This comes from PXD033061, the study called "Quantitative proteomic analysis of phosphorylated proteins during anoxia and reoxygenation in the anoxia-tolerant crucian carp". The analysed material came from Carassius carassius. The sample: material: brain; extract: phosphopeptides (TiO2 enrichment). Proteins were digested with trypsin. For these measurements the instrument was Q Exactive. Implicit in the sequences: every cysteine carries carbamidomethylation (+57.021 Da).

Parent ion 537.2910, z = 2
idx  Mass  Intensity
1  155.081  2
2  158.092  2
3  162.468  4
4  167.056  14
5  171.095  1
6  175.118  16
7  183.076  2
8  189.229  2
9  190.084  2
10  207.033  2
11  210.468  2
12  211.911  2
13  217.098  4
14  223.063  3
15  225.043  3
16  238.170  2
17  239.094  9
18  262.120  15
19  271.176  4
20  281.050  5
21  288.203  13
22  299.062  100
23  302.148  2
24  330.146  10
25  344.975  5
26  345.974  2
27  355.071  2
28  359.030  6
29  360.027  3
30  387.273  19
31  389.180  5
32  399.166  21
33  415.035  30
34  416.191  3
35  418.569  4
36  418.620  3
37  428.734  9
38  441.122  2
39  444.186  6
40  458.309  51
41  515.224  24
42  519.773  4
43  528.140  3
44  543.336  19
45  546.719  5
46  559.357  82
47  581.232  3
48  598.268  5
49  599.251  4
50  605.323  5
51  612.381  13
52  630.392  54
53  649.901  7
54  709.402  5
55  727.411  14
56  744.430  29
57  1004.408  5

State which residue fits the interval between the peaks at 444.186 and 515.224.
The match is alanine (A): gap 71.038, residue mass 71.037.

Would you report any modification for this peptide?
Yes, record cyclisation to pyroglutamate on the N-terminus.

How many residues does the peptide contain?
The peptide is 10 residues long.

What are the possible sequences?
(pyro)-QAFNATAVIR 99%

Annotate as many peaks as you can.
559.357 → y5
630.392 → y6
458.309 → y4
744.430 → y7
515.224 → b5
387.273 → y3
175.118 → y1
262.120 → internal FN
727.411 → y7-NH3
612.381 → y6-H2O
288.203 → y2
330.146 → b3
444.186 → b4
598.268 → b6-H2O
599.251 → b6-NH3
271.176 → y2-NH3
416.191 → a4
155.081 → a2
302.148 → a3
158.092 → y1-NH3
183.076 → b2

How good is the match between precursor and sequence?
Against the calculated m/z of 537.2905, the error is +0.8 ppm.

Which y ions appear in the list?
y1, y2, y3, y4, y5, y6 and y7.

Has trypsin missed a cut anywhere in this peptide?
Missed cleavages: none.